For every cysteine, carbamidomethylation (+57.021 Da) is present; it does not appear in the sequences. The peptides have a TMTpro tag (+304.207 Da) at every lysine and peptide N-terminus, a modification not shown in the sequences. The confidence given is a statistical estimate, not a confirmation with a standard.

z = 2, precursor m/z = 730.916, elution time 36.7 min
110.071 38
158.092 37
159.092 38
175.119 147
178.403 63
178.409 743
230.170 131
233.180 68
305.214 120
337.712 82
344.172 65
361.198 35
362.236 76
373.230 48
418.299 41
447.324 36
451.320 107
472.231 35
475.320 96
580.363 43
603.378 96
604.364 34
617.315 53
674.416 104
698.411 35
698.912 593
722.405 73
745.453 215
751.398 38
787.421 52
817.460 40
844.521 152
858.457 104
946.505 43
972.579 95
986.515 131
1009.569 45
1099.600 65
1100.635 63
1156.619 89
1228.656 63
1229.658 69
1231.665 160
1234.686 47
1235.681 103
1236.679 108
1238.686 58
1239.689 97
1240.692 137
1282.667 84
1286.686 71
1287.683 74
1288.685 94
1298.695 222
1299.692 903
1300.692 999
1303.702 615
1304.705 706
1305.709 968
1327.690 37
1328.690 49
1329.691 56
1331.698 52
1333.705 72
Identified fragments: 175.119 (y1 +R), 361.198 (y2 +W), 617.315 (y4 +QQ), 787.421 (y6 +AV), 858.457 (y7 +A), 986.515 (y8 +Q), 1099.600 (y9 +L), 362.236 (b1 +G), 475.320 (b2 +L), 603.378 (b3 +Q), 674.416 (b4 +A), 745.453 (b5 +A), 844.521 (b6 +V), 972.579 (b7 +Q), 1100.635 (b8 +Q), 158.092 (y1-NH3), 344.172 (y2-NH3), 472.231 (y3-NH3), 447.324 (a2), 722.405 (prec-NH3^2), 159.092 (immonium W), 305.214 (whole tag)
Best match: GLQAAVQQWR (almost certain)
PTMs: only the fixed ones | Calculated mass: 1459.8220 Da | Intensity explained: 19% | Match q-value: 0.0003 | Precursor neutral mass: 1459.817 Da

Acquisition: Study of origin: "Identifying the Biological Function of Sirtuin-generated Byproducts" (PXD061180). Taxonomy: Homo sapiens. Sample details: strain: HCT116; material: cell lysate; extract: soluble fraction after 48-58 °C heat gradient; multiplexed treatments: water control, O-acetyl-ADP-ribose, ADP-ribose, nicotinamide, NAD, AMP (1 mM each). Proteins were proteolysed with trypsin. Precursors were fragmented using HCD; instrument: Orbitrap Fusion Lumos.